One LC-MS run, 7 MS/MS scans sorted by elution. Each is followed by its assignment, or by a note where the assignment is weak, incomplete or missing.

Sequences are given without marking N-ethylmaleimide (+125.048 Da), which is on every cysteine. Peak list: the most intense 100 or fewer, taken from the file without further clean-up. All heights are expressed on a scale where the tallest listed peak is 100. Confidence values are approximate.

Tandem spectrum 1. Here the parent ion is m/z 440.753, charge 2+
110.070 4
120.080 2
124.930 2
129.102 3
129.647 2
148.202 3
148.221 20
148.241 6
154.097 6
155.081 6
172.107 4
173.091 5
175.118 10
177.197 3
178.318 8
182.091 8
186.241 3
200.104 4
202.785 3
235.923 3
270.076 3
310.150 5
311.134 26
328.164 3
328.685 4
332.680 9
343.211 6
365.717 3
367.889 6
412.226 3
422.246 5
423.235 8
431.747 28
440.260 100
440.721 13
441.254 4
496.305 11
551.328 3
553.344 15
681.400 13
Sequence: QAQLPPAR
P(correct): 45%
Marked peaks: 431.747 [p-H2O^2+] | 311.134 [b3-NH3] | 553.344 [y5] | 681.400 [y6] | 175.118 [y1] | 182.091 [b2-H2O] | 423.235 [b4-H2O] | 343.211 [y3] | 310.150 [b3-H2O] | 172.107 [a2] | 200.104 [b2] | 328.164 [b3]

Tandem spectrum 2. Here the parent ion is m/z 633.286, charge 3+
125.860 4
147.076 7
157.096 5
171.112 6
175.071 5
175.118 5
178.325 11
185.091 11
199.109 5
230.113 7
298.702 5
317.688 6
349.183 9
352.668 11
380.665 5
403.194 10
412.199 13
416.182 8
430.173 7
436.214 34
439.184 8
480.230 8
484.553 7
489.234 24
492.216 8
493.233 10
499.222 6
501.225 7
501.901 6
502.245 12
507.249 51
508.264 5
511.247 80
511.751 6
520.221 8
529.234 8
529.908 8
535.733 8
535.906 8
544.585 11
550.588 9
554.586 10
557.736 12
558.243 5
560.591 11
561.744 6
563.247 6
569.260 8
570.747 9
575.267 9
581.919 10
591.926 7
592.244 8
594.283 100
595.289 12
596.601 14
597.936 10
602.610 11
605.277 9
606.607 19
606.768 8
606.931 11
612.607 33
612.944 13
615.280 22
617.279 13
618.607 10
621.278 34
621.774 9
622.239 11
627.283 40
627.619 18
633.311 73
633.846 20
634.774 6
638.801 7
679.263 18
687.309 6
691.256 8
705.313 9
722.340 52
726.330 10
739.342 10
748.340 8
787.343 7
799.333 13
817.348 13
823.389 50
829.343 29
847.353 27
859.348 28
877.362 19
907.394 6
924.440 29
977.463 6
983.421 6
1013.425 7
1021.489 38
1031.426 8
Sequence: none found

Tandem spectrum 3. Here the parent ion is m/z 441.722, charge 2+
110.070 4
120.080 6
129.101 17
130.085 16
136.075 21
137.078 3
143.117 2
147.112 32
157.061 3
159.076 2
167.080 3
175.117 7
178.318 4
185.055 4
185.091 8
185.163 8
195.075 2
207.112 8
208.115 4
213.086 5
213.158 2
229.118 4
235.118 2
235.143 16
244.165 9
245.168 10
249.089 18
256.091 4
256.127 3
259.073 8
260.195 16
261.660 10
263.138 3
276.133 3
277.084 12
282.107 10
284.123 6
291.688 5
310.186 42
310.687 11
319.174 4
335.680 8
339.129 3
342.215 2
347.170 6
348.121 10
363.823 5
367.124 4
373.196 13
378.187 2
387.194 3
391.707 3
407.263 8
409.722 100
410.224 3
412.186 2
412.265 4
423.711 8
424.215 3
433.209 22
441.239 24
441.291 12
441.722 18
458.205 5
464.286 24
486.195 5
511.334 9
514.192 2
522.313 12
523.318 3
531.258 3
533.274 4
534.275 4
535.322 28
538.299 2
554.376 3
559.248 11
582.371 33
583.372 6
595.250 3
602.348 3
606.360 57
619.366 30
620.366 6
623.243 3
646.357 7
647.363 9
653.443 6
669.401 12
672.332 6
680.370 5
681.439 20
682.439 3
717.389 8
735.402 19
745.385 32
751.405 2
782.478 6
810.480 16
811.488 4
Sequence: M(ox)EAAGFIK
P(correct): 90%
Modified residues: oxidation on M1; Theoretical neutral mass: 881.4317 Da; Bond coverage: 7 of 7
Marked peaks: 409.722 [p-CH4SO^2+] | 606.360 [y6] | 147.112 [y1] | 535.322 [y5] | 464.286 [y4] | 433.209 [p-NH3^2+] | 735.402 [y7] | 249.089 [a2] | 441.722 [p^2+] | 129.101 [y1-H2O] | 130.085 [y1-NH3] | 260.195 [y2] | 277.084 [b2] | 559.248 [b6-CH4SO] | 348.121 [b3] | 717.389 [y7-H2O] | 259.073 [b2-H2O] | 407.263 [y3] | 347.170 [int. AAGF] | 284.123 [b3-CH4SO] | 120.080 [imm(F)] | 672.332 [b7-CH4SO] | 213.086 [b2-CH4SO] | 276.133 [int. AGF] | 410.224 [p-CH4SO^2+ M+1] | 623.243 [b6] | 595.250 [a6]

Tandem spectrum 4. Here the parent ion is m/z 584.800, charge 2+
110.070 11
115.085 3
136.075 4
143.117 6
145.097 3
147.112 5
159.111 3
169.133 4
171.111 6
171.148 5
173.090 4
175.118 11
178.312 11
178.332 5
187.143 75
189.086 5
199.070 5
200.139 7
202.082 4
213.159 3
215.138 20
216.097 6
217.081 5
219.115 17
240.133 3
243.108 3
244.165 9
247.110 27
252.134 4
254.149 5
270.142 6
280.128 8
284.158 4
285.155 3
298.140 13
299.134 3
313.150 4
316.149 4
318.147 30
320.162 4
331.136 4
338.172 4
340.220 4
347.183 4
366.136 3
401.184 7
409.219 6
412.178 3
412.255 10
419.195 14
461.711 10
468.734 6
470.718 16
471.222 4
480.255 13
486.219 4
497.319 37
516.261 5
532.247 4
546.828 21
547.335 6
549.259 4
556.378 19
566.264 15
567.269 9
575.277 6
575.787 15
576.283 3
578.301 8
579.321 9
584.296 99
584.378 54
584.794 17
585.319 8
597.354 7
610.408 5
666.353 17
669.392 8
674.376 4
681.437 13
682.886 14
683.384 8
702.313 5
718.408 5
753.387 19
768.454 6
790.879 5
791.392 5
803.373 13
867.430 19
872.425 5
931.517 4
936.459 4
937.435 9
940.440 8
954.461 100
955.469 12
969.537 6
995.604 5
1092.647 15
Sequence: unassigned

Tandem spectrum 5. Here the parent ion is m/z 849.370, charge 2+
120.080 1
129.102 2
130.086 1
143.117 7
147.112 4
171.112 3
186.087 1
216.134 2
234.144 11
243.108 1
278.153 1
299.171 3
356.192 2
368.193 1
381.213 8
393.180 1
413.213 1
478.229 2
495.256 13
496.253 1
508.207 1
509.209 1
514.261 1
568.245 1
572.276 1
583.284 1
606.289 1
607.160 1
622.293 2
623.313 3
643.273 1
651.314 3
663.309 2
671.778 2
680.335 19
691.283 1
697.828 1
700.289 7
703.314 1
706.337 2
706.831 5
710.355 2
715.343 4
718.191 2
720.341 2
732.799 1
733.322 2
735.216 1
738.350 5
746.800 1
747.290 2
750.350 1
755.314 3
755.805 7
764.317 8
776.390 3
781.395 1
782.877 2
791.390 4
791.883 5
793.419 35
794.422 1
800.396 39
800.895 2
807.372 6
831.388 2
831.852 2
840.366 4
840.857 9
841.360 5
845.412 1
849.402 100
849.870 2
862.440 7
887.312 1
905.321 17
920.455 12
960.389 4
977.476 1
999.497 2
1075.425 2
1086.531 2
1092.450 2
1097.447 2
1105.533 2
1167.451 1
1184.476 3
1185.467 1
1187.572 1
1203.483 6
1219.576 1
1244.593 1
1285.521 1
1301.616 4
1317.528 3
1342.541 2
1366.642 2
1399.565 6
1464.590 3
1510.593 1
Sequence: unknown

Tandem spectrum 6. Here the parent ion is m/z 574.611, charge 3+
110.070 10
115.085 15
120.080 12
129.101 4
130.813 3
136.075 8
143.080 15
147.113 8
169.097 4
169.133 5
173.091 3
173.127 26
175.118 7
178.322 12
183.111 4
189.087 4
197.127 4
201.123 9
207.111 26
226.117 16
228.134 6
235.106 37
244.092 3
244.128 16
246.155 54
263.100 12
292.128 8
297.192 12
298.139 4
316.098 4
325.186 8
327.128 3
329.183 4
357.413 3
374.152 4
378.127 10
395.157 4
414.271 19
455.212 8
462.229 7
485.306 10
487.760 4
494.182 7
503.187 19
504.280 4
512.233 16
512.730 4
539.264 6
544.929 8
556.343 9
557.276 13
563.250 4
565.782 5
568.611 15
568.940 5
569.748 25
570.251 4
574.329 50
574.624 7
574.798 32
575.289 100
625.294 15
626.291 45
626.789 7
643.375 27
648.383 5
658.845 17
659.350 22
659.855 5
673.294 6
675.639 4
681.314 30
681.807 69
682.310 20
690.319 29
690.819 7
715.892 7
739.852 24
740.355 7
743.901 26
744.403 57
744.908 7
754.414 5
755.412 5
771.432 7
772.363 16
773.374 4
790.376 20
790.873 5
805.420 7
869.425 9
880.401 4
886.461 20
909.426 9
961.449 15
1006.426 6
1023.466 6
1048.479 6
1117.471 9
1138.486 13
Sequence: no peptide assigned

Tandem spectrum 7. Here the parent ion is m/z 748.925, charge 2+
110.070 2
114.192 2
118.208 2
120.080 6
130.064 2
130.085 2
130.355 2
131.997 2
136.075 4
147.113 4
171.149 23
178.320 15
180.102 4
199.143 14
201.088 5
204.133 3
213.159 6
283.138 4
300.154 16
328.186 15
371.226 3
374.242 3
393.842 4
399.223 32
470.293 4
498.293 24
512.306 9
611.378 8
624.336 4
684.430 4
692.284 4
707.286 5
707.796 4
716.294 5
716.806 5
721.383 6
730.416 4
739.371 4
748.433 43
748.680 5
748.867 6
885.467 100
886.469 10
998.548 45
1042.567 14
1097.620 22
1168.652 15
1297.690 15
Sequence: none found

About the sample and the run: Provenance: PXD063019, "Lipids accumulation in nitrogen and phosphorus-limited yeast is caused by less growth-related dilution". The study covers Yarrowia lipolytica and Rhodotorula toruloides. For digestion, trypsin was used. MS/MS fragmentation: HCD.